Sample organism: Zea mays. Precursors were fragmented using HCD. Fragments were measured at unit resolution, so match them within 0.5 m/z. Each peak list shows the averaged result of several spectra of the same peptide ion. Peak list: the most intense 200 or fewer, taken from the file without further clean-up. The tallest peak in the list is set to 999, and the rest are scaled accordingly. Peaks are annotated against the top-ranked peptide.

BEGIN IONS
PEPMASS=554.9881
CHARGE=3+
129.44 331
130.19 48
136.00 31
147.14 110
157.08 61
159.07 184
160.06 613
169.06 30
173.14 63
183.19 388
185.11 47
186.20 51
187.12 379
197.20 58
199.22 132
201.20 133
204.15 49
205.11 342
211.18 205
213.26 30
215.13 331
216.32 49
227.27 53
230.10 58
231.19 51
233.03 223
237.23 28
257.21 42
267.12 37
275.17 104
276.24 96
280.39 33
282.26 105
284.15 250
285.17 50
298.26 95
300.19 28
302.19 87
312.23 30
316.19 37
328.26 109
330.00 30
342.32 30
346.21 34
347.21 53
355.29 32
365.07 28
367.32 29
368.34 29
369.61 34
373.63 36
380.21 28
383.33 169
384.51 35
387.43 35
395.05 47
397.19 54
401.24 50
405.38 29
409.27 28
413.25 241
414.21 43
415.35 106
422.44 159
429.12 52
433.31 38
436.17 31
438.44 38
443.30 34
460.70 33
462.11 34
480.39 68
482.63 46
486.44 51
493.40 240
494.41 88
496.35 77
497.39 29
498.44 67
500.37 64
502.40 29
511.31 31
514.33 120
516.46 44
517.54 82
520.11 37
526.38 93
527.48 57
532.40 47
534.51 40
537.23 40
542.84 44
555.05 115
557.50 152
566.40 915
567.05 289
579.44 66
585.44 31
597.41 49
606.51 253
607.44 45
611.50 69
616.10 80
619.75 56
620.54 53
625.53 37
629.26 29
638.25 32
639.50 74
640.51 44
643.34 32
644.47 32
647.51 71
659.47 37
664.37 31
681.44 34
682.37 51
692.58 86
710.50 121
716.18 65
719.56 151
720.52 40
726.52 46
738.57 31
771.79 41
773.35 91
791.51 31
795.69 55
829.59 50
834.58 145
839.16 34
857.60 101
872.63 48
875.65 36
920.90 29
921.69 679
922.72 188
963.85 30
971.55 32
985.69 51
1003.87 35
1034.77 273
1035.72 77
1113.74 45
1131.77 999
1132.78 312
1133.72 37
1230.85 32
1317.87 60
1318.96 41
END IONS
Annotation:
m/z 147.14: y1
m/z 205.11: a2
m/z 215.13: b2-H2O
m/z 275.17: y2
m/z 328.26: b3-H2O
m/z 346.21: b3
m/z 415.35: b8++ or b4-H2O
m/z 422.44: y3
m/z 433.31: b4
m/z 493.40: y4
m/z 494.41: y4 M+1
m/z 514.33: b5-H2O
m/z 532.40: b5
m/z 557.50: y10-H2O++
m/z 566.40: y10++
m/z 606.51: y5
m/z 607.44: y5 M+1
m/z 659.47: y12++
m/z 719.56: y6
m/z 720.52: y6 M+1
m/z 829.59: b8
m/z 834.58: y7
m/z 921.69: y8
m/z 922.72: y8 M+1
m/z 1034.77: y9
m/z 1035.72: y9 M+1
m/z 1131.77: y10
m/z 1132.78: y10 M+1
m/z 1230.85: y11
m/z 1317.87: y12
m/z 1318.96: y12 M+1
Peptide: MTLSVPLSDILAFKK
Confidence: 0.99
PTMs: none; Elemental formula: C77H131N17O21S; Bonds covered: 12 of 14; Order not shown by the fragments: M1-L3